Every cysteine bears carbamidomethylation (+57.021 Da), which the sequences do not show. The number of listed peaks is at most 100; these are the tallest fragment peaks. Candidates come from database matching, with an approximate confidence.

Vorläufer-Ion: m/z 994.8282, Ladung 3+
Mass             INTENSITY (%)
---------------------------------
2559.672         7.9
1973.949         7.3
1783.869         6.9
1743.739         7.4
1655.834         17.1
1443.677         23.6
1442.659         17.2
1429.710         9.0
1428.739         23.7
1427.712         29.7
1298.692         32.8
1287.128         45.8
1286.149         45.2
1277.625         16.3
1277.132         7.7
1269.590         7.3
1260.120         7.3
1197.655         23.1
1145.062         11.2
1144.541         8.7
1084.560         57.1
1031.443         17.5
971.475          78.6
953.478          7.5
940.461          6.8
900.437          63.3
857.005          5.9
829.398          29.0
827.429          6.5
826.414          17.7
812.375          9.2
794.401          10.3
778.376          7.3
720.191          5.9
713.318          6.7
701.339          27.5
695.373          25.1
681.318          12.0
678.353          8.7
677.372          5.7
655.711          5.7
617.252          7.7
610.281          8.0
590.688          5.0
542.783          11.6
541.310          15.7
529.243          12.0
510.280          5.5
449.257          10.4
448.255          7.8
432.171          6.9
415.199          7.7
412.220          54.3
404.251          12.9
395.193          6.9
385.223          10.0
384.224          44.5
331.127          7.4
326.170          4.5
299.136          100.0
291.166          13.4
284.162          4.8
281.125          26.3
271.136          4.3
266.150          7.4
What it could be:
* PSNLPSVMNATSQDIETLLAAQCHLGSK, probability 0.99
Chemical formula: C125H208N36O44S2; Error: +1.4 ppm; Explained intensity: 64%; Protein match: Small ribosomal subunit protein uS2 (RPS0, A0A2H3HG08); Position in protein: 3-30; Species: Gibberella zeae; Precursor neutral mass: 2981.463 Da; Cleavage: one end was not made by the enzyme; Residues whose order the peaks leave open: P1-N3, P5-V7, A10-Q13, I15-E16, T17-L18, G26-K28
Explained peaks:
- 291.17: y3
- 404.25: y4
- 541.31: y5
- 701.34: y6
- 829.40: y7
- 415.20: y7²⁺
- 900.44: y8
- 971.48: y9
- 1084.56: y10
- 542.78: y10²⁺
- 1298.69: y12
- 1655.83: y15
- 299.14: b3
- 412.22: b4
- 695.37: b7
- 826.41: b8
- 940.46: b9
- 1442.66: b14
- 812.38: y7-NH3
- 1277.13: y24-H2O²⁺
- 1277.63: y24-NH3²⁺
- 281.13: b3-H2O
- 395.19: b4-NH3
- 678.35: b7-NH3
- 384.22: a4
- 266.15: internal PSV-H2O
- 284.16: internal PSV
- 331.13: internal SQD
- 432.17: internal TSQD
- 529.24: internal PSVMN

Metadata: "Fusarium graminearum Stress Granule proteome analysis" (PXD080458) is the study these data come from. Origin (species): Fusarium graminearum. The sample: extract: stress granule-enriched fraction. Digestion: trypsin. The data come from Q Exactive.